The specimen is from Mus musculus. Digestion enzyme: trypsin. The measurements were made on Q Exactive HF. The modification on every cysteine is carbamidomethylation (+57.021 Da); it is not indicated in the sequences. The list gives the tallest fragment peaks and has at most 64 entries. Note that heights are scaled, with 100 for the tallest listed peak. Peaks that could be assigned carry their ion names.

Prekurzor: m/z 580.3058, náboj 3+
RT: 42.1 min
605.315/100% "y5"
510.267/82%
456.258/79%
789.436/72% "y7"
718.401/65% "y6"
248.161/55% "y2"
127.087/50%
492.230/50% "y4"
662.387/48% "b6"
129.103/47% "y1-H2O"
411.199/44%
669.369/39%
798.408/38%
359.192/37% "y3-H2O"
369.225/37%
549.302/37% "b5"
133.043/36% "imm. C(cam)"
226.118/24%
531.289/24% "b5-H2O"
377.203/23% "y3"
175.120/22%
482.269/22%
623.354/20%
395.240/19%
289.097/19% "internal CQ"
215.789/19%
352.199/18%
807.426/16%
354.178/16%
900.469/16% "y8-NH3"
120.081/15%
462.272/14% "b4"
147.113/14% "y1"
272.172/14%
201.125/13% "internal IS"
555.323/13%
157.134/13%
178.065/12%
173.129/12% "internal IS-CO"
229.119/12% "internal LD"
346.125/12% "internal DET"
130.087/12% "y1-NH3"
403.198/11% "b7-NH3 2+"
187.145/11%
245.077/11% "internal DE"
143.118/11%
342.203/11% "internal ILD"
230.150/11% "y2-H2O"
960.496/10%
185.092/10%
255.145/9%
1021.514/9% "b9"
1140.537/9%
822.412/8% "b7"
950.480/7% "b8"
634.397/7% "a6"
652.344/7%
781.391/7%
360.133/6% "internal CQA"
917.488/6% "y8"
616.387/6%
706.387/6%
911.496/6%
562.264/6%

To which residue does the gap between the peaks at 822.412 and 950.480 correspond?
gap=128.068; residue=glutamine (Q); residue mass=128.059

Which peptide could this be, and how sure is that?
- KYGISLCQAILDETK, probability 99%

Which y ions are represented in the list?
y1, y2, y3, y4, y5, y6, y7 and y8.

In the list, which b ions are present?
b4, b5, b6, b7, b8 and b9.